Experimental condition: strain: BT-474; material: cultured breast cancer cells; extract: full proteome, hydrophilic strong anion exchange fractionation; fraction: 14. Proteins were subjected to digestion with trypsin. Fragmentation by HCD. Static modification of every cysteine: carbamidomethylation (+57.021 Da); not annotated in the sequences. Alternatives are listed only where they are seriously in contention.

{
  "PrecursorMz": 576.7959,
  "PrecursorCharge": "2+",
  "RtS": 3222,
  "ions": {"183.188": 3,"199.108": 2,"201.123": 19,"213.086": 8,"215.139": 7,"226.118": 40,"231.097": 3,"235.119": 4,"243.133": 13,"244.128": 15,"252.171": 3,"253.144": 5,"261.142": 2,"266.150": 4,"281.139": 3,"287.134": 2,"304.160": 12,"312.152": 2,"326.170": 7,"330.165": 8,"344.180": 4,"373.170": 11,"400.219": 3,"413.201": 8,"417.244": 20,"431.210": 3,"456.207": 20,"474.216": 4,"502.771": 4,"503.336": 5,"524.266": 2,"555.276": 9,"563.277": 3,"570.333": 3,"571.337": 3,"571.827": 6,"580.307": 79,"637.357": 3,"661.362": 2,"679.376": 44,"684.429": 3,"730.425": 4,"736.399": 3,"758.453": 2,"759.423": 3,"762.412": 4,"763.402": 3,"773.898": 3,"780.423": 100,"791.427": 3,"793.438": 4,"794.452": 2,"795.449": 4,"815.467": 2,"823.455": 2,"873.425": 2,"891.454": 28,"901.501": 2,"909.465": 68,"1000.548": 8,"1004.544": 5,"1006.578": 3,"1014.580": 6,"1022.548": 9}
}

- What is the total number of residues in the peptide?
  Residues: 9.

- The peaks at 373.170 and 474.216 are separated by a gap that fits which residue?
  The separation is 101.046, consistent with threonine (T) at residue mass 101.048.

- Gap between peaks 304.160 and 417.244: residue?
  Difference 113.084, in line with leucine or isoleucine (L/I) (residue mass 113.084).

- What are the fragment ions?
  [(201.123, "int TV"), (213.086, "int ET-H2O"), (215.139, "int LE-CO"), (226.118, "b2-H2O+"), (231.097, "int ET"), (243.133, "int LE"), (244.128, "b2+"), (287.134, "y2-NH3+"), (304.160, "y2+"), (312.152, "int ETV-H2O"), (326.170, "int LET-H2O"), (330.165, "int ETV"), (344.180, "int LET"), (373.170, "b3+"), (400.219, "y3-NH3+"), (417.244, "y3+"), (456.207, "b4-H2O+"), (474.216, "b4+"), (502.771, "y8-H2O++"), (555.276, "b5-H2O+"), (563.277, "y4-NH3+"), (580.307, "y4+"), (661.362, "y5-H2O+"), (679.376, "y5+"), (762.412, "y6-H2O+"), (763.402, "y6-NH3+"), (780.423, "y6+"), (891.454, "y7-H2O+"), (909.465, "y7+"), (1004.544, "y8-H2O+"), (1022.548, "y8+")]

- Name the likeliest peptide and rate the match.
  [+43.0058]-SLETVYLER
Confidence: 99%

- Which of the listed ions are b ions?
  b2, b3 and b4.

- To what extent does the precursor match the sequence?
  Taking 576.7984 as the calculated m/z, the error equals -4.3 ppm.

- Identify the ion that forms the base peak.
  m/z 780.423 is identified as y6+, representing the last 6 residues (TVYLER), charge 1+.